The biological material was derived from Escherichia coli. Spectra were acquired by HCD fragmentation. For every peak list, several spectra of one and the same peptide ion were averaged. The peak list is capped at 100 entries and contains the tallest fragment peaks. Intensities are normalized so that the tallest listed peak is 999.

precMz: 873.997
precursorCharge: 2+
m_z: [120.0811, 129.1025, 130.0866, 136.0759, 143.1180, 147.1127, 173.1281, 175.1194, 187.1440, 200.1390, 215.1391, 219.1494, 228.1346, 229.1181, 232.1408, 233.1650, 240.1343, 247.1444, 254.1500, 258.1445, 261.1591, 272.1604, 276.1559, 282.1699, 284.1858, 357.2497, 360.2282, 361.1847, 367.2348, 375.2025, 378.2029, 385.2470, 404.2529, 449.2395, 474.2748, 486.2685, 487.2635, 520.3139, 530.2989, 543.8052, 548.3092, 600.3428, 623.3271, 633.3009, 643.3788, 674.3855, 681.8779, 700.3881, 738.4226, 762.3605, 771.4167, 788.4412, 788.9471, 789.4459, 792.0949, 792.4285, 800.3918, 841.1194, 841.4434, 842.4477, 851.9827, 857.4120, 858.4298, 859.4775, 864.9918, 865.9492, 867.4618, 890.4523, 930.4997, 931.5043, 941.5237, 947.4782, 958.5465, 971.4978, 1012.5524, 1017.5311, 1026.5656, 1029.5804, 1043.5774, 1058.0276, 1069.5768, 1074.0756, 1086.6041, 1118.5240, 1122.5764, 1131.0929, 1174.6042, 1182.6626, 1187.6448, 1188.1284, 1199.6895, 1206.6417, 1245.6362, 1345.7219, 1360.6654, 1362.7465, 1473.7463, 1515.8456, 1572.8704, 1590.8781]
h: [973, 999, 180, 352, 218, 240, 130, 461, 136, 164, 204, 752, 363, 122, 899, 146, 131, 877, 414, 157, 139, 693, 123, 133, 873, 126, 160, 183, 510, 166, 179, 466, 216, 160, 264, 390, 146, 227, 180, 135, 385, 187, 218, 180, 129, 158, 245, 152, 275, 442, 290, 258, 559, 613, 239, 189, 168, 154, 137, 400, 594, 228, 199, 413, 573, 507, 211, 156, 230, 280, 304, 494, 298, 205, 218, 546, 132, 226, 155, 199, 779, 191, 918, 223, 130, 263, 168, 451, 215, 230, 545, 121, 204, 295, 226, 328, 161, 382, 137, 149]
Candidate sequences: {"AVTLYLGAVAATVREGR": "very strong"}
Mods: none | Elemental formula: C77H131N23O23 | Calculated monoisotopic mass: 1745.9788 Da | Share of listed intensity explained: 47% | Bonds covered: 12 of 16 | Source protein: Small ribosomal subunit protein uS2 (rpsB, P0A7V0) | Protein positions: 209-225 | Organism: Escherichia coli
Fragment annotation: 136.08 -> Imm-Y, 143.12 -> a2, 175.12 -> y1, 187.14 -> int. TL-CO, 215.14 -> int. TL, 228.13 -> int. GAV, 232.14 -> y2, 254.15 -> b3-H2O, 272.16 -> b3, 357.25 -> a4, 361.18 -> y3, 367.23 -> b4-H2O, 378.20 -> int. TLY, 385.25 -> b4, 486.27 -> int. TVRE, 487.26 -> int. TVRE M+1, 520.31 -> a5, 530.30 -> b5-H2O, 543.81 -> y11++, 548.31 -> b5, 600.34 -> y12++, 643.38 -> b6-H2O, 681.88 -> y13++, 738.42 -> y14++, 788.44 -> y7, 788.95 -> y15++, 789.45 -> b8, 842.45 -> y8-NH3, 859.48 -> y8, 864.99 -> precursor-H2O++, 958.55 -> y9, 1029.58 -> y10, 1069.58 -> y11-NH3, 1086.60 -> y11, 1182.66 -> y12-NH3, 1199.69 -> y12, 1345.72 -> y13-NH3, 1362.75 -> y13, 1515.85 -> b15, 1572.87 -> b16